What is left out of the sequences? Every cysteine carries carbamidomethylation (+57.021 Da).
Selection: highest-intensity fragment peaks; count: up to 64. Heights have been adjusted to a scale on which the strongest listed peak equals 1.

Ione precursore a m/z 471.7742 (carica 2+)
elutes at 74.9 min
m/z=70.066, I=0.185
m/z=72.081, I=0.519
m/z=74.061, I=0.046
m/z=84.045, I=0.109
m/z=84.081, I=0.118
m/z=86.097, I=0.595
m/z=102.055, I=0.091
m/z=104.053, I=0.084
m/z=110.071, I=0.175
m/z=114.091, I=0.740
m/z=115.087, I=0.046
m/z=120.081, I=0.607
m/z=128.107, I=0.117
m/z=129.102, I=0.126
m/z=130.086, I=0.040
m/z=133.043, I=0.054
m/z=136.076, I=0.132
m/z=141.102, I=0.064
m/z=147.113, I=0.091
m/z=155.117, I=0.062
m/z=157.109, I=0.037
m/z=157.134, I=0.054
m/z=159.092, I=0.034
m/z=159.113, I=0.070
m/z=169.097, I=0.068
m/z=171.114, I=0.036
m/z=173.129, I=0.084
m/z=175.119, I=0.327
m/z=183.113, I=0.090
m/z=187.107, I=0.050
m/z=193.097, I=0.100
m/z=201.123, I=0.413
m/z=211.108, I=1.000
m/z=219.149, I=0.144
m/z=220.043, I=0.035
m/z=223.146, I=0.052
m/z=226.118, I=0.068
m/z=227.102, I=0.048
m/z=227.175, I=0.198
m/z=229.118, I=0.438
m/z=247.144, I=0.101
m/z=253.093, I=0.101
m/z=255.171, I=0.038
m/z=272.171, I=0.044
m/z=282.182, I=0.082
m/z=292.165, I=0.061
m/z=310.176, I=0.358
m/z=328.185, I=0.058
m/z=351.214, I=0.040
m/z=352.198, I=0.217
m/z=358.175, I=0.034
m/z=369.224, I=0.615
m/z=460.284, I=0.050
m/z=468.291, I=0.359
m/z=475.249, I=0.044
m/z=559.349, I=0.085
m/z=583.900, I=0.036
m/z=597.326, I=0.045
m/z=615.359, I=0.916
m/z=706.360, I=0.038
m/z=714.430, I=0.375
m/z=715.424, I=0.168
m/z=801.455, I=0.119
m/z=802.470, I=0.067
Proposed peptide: (+42.01)-VSVFVPPR
P(correct): 90%
Runners-up: none in contention
PTMs: acetylation on the N-terminus | Formula: C45H71N11O11 | Explained intensity: 69% | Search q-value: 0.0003 | Neutral mass: 941.534 Da | Stretches of unproven order: none
Fragment ions: {"175.119": "y1+", "272.171": "y2+", "369.224": "y3+", "468.291": "y4+", "615.359": "y5+", "714.430": "y6+", "801.455": "y7+", "229.118": "b2+", "328.185": "b3+", "475.249": "b4+", "157.109": "y1-H2O+", "351.214": "y3-H2O+", "352.198": "y3-NH3+", "211.108": "b2-H2O+", "310.176": "b3-H2O+", "114.091": "a1+", "201.123": "a2+", "159.113": "internal SV-CO", "169.097": "internal SV-H2O", "187.107": "internal SV", "219.149": "internal VF-CO", "247.144": "internal VF", "70.066": "Imm-P", "72.081": "Imm-V", "120.081": "Imm-F"}

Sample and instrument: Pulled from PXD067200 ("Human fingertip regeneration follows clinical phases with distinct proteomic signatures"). Species of origin: Homo sapiens. Sample conditions: material: wound fluid; clinical group: fingertip amputation wound; treatment: silicone finger cap. The protease here was trypsin. For these measurements the instrument was Q Exactive HF.